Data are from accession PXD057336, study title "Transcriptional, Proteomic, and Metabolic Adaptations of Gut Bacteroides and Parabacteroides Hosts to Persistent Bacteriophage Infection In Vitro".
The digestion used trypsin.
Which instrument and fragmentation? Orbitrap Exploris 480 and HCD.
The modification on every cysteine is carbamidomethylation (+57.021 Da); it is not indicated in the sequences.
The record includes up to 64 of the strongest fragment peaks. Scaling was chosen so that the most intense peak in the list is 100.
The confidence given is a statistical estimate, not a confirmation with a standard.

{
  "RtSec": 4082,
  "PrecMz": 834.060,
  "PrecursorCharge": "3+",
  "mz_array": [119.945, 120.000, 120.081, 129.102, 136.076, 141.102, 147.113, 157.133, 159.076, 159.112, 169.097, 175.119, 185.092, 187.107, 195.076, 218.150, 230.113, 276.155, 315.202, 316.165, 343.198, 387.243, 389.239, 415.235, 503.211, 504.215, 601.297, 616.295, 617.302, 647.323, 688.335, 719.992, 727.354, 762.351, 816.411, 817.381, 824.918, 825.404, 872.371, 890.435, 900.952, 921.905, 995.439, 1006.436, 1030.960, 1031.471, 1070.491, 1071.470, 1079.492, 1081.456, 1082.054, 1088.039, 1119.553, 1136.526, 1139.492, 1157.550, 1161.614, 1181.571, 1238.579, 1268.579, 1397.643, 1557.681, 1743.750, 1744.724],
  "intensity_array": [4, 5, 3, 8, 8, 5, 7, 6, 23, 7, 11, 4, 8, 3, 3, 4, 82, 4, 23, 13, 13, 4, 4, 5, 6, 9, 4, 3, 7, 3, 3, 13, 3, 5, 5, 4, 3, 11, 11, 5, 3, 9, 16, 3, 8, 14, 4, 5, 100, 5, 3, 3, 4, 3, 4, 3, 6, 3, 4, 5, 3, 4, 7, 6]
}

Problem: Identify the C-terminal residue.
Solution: Lysine, written K.

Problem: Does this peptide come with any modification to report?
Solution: The answer is no.

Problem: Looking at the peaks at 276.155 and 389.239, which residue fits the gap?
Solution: The gap amounts to 113.084; the matching residue is leucine or isoleucine (L/I) at residue mass 113.084.

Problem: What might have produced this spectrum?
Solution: {"TGAIPAFVGECESYQKDEELEK": 0.99}

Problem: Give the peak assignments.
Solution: 1079.492 y18 2+; 230.113 b3; 315.202 a4; 159.076 b2; 995.439 y16 2+; 316.165 internal PAF; 343.198 b4; 872.371 y14 2+; 169.097 internal PA; 921.905 y15 2+; 1030.960 y17 2+; 136.076 Y immonium; 129.102 y1-H2O; 1743.750 y14; 147.113 y1; 415.235 internal PAFV; 141.102 internal PA-CO; 762.351 y6; 1557.681 y12; 276.155 y2; 601.297 internal PAFVGE; 389.239 y3; 1181.571 y9; 1397.643 y11; 647.323 y5; 120.081 F immonium

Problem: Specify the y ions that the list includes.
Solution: y1, y2, y3, y5, y6, y9, y11, y12, y14, y15, y16, y17 and y18.